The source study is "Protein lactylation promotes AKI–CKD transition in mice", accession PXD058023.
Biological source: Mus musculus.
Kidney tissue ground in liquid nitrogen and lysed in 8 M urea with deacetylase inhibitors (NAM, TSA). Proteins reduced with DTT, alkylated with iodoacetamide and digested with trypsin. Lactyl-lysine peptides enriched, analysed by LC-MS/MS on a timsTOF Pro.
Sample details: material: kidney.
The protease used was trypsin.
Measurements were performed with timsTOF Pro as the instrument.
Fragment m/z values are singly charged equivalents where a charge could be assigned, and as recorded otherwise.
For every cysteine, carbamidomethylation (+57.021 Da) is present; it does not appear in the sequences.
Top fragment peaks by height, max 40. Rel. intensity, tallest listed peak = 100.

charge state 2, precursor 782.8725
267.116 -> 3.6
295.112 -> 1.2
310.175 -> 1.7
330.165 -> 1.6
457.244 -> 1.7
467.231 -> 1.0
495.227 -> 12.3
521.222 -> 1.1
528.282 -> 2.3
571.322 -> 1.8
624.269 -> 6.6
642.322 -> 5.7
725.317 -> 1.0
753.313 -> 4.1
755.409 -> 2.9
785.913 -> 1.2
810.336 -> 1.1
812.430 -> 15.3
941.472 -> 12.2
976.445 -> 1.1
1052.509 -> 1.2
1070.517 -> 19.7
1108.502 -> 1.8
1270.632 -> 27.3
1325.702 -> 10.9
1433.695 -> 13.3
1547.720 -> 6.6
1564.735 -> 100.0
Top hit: MYK(+72.02)EEGLNAFYK
Est. probability: 75%
Alternative assignments: none of these - 25%
Measured neutral mass: 1563.730 Da
Identified fragments: 310.175 [y2 +YK], 457.244 [y3 +F], 528.282 [y4 +A], 642.322 [y5 +N], 755.409 [y6 +L], 812.430 [y7 +G], 941.472 [y8 +E], 1070.517 [y9 +E], 1270.632 [y10 +K(+72.02)], 1433.695 [y11 +Y], 295.112 [b2 +MY], 495.227 [b3 +K(+72.02)], 624.269 [b4 +E], 753.313 [b5 +E], 810.336 [b6 +G], 1108.502 [b9 +LNA], 1052.509 [y9-H2O], 267.116 [a2], 467.231 [a3], 725.317 [a5], 1564.735 [p], 330.165 [internal K(+72.02)E]